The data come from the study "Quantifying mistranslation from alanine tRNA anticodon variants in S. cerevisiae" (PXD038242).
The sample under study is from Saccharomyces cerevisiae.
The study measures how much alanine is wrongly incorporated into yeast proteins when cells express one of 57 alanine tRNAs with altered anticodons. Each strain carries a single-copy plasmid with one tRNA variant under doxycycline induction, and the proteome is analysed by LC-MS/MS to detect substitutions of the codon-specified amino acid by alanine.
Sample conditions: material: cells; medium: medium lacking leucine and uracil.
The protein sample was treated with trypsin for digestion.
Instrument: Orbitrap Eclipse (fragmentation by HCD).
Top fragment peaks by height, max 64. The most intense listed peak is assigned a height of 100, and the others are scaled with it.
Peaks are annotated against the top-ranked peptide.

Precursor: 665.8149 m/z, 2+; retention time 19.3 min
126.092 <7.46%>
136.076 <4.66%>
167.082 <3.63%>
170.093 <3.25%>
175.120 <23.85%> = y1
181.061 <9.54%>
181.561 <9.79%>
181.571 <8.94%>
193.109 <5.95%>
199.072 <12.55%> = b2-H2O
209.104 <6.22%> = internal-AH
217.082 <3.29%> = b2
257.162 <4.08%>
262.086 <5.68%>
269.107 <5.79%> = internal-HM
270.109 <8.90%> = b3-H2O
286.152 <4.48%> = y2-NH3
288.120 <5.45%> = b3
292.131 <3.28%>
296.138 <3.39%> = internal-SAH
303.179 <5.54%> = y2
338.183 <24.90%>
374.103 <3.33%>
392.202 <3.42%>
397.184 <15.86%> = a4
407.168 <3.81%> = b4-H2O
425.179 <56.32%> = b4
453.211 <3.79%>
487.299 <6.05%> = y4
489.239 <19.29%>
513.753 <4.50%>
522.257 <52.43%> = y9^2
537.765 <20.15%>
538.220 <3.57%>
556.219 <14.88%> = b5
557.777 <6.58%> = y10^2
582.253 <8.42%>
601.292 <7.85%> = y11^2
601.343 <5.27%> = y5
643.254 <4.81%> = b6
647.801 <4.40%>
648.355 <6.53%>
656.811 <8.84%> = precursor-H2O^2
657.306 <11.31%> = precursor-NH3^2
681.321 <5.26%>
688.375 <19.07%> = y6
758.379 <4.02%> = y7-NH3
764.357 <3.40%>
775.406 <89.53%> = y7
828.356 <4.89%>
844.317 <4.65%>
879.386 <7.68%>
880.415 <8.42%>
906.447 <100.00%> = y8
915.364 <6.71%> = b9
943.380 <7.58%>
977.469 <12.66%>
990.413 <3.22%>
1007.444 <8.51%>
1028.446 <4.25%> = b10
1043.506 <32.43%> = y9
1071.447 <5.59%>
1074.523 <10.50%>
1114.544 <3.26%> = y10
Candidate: [Acetyl]-SSAHMSSNAIQR
Estimated confidence: good
Also possible: none
Modified residues: acetylation on the N-terminus | Molecular formula: C52H87N19O20S | Precursor error: +4.3 ppm | Backbone bonds with an ion: 11 of 11 | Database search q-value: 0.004 | Organism: Saccharomyces cerevisiae | Order not shown by the fragments: none